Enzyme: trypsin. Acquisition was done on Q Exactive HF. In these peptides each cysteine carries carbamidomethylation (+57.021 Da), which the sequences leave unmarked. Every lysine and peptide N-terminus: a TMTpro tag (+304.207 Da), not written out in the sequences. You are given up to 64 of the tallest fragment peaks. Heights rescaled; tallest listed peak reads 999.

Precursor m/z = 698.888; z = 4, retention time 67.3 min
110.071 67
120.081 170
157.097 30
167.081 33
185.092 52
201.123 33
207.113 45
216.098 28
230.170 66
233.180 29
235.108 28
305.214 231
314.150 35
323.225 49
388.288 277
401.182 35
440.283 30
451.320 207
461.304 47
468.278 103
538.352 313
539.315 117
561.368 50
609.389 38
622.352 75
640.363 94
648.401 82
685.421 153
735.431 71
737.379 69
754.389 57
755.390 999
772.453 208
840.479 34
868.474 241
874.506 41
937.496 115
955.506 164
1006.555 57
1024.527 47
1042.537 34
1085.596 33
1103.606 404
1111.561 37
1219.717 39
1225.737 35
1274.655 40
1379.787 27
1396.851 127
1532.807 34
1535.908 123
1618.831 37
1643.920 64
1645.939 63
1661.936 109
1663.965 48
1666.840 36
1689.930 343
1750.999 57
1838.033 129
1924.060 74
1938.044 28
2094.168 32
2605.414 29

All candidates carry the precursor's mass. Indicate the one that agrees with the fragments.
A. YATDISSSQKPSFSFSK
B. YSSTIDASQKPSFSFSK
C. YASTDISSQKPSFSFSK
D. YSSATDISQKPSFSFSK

A fits best.

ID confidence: 99%
Ions assigned:
m/z 120.081: Imm-F
m/z 157.097: internal PS-CO
m/z 167.081: internal PS-H2O
m/z 185.092: internal PS
m/z 201.123: internal IS
m/z 207.113: internal SF-CO
m/z 216.098: internal SQ
m/z 235.108: internal SF
m/z 305.214: intact tag
m/z 440.283: a1
m/z 451.320: y1
m/z 468.278: b1
m/z 538.352: y2
m/z 539.315: b2
m/z 561.368: internal QK
m/z 622.352: b3-H2O
m/z 640.363: b3
m/z 648.401: internal SQK
m/z 685.421: y3
m/z 735.431: internal SSQK
m/z 737.379: b4-H2O
m/z 755.390: b4
m/z 772.453: y4
m/z 840.479: a5
m/z 868.474: b5
m/z 955.506: b6
m/z 1006.555: y6
m/z 1024.527: b7-H2O
m/z 1042.537: b7
m/z 1085.596: y7-H2O
m/z 1103.606: y7
m/z 1111.561: b8-H2O
m/z 1535.908: y8
m/z 1661.936: a10
m/z 1663.965: y9
m/z 1689.930: b10
m/z 1750.999: y10
m/z 1838.033: y11